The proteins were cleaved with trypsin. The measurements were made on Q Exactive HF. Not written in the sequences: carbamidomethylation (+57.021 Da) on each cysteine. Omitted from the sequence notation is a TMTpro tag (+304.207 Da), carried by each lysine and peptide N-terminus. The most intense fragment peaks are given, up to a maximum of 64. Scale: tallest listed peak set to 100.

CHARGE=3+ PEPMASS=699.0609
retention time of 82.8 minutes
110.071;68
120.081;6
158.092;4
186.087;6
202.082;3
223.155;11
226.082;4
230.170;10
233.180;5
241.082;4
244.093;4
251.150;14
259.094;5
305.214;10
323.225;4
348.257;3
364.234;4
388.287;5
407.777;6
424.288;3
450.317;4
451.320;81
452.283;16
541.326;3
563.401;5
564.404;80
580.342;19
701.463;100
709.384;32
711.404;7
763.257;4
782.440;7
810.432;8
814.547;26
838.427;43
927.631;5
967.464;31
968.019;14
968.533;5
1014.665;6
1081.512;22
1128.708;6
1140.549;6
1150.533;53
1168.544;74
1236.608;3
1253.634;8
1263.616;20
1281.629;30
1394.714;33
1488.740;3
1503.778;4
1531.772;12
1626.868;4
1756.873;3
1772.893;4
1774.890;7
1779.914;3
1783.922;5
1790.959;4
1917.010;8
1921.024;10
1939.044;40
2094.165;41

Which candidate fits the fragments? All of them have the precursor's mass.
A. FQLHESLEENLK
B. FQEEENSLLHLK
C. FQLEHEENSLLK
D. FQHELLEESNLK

B - FQEEENSLLHLK.

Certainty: 0.99
Peak assignments: {"y1": 451.32, "y2": 564.40, "y3": 701.46, "y4": 814.55, "y4 2+": 407.78, "y5": 927.63, "y6": 1014.67, "y7": 1128.71, "b1": 452.28, "b2": 580.34, "b3": 709.38, "b4": 838.43, "b5": 967.46, "b6": 1081.51, "b7": 1168.54, "b8": 1281.63, "b9": 1394.71, "b10": 1531.77, "b7-H2O": 1150.53, "b8-H2O": 1263.62, "a1": 424.29, "a4": 810.43, "a7": 1140.55, "a8": 1253.63, "a10": 1503.78, "internal NS": 202.08, "internal LH-CO": 223.16, "internal EN-H2O": 226.08, "internal EE-H2O": 241.08, "internal EN": 244.09, "internal LH": 251.15, "internal EE": 259.09, "internal LLH": 364.23, "imm. H": 110.07, "imm. F": 120.08, "intact tag": 305.21}